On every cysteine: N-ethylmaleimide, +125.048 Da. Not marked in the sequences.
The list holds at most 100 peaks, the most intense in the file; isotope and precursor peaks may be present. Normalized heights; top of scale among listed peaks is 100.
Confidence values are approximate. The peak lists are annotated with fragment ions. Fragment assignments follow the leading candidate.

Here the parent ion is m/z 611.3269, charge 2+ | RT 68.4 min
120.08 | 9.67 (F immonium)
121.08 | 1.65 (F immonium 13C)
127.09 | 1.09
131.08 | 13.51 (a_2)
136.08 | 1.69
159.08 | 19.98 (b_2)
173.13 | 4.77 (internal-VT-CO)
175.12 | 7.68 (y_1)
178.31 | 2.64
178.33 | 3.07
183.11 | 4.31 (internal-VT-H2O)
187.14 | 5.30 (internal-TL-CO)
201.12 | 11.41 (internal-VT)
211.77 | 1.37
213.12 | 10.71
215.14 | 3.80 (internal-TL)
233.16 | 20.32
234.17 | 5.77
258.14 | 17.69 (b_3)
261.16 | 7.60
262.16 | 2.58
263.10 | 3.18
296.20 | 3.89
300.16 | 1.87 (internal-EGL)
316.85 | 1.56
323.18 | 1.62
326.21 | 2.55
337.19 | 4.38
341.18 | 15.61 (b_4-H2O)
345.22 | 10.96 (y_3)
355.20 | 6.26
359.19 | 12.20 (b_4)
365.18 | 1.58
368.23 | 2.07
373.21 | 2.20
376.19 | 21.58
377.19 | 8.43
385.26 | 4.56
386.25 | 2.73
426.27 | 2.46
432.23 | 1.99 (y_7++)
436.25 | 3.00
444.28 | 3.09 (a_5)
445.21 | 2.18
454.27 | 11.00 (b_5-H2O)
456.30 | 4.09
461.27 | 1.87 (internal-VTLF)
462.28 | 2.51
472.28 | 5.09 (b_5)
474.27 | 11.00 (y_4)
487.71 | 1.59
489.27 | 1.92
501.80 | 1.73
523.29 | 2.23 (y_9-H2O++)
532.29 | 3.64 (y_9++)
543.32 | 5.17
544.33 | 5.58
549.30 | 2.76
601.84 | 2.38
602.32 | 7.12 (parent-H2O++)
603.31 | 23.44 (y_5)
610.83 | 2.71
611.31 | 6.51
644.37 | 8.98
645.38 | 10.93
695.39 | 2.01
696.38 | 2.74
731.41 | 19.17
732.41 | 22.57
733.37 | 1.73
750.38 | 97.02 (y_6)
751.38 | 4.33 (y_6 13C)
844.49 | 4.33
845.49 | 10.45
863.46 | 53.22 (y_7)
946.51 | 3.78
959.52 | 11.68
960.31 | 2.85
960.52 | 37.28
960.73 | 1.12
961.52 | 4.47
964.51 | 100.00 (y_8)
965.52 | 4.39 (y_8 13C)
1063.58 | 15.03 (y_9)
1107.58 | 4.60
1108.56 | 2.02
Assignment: SAVTLFEEGLR (0.99)
Mods: none | Explained intensity: 60% | Backbone bonds with an ion: 8 of 10 | Order taken from the database: S1-A2, G9-L10
Likely co-fragmented peptide: LFDLSTSAPLR, charge 2, m/z 610.34; its peaks: b_2 261.16, b_3 376.19, y_3 385.26, y_4 456.30, b_4 489.27, y_5 543.32, y_6 644.37, y_7 731.41, y_8 844.49, y_9 959.52

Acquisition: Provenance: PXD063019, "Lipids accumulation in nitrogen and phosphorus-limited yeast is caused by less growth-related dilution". Species listed for the study: Yarrowia lipolytica and Rhodotorula toruloides. Recorded for this sample: strain: IFO0880; material: cells; method: label-free data-dependent acquisition, Orbitrap Fusion Lumos. Enzymatic digestion was performed using trypsin. These are HCD spectra.